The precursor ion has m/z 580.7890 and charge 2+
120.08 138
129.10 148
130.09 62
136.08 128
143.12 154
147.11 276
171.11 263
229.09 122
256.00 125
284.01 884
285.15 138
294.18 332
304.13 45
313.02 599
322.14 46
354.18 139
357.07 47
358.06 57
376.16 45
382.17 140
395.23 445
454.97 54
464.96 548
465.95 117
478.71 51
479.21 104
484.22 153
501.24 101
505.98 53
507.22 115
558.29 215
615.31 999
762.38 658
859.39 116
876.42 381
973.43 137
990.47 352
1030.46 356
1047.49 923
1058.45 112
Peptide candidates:
1) LGNNFGYTFK (confident, 99%)
Modifications: none | Monoisotopic mass: 1159.5662 Da | Share of listed intensity explained: 67% | From protein: Tryptophan 2,3-dioxygenase (TDO2, P48775) | Stretches of unproven order: none
Ions assigned: immonium F = 120.08, y1-18 = 129.10, y1-17 = 130.09, immonium Y = 136.08, a2 = 143.12, y1 = 147.11, b2 = 171.11, NN internal = 229.09, b3 = 285.15, y2 = 294.18, GYT-18 internal = 304.13, GYT internal = 322.14, NNF internal = 376.16, b4-17 = 382.17, y3 = 395.23, y4 = 558.29, y5 = 615.31, y6 = 762.38, y7-17 = 859.39, y7 = 876.42, y8-17 = 973.43, y8 = 990.47, y9-17 = 1030.46, y9 = 1047.49

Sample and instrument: Organism of origin: Homo sapiens. Fragment ions were generated by HCD.